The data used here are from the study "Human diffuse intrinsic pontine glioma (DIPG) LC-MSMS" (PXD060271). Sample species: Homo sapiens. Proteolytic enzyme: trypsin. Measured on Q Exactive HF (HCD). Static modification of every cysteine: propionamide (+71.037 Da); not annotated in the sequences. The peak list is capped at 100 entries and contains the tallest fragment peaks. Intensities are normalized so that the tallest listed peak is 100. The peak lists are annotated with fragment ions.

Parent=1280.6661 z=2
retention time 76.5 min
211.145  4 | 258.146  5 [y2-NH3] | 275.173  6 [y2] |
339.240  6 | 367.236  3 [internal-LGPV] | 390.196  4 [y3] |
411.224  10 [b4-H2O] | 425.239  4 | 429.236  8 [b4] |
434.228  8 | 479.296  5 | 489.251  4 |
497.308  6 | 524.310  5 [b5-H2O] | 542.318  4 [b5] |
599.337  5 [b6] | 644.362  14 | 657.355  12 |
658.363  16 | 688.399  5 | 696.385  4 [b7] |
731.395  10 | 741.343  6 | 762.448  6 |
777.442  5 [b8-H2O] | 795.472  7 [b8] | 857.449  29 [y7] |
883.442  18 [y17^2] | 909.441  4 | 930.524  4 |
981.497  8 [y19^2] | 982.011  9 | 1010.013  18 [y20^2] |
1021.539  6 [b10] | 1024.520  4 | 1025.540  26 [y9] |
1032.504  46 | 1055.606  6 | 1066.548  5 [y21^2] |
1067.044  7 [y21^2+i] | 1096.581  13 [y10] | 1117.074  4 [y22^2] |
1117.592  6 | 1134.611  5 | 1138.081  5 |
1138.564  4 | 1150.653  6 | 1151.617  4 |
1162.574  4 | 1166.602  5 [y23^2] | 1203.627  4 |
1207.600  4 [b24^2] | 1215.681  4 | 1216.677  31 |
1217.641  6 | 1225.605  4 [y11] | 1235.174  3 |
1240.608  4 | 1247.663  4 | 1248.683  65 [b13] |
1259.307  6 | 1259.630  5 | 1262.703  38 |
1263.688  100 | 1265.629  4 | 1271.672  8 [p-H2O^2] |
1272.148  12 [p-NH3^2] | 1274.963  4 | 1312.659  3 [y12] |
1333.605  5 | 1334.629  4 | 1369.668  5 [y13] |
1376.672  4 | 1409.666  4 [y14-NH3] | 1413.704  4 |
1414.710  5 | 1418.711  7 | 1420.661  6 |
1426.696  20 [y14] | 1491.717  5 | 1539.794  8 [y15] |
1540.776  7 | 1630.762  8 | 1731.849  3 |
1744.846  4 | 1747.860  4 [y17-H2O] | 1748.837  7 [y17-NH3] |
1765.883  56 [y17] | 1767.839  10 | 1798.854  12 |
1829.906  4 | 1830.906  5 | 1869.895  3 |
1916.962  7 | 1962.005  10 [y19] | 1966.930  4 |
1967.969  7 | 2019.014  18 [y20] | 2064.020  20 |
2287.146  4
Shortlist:
1. LDVTLGPVPEIGGSEAPAPQNKDQK - almost certain
PTMs: none
Bond coverage: 18 of 24
Protein: Probable rRNA-processing protein EBP2 (EBNA1BP2, Q99848)
Residues: 70-94
Observed mass: 2559.318 Da
Order taken from the database: L1-D2, P9-E10, P17-A18, P19-K22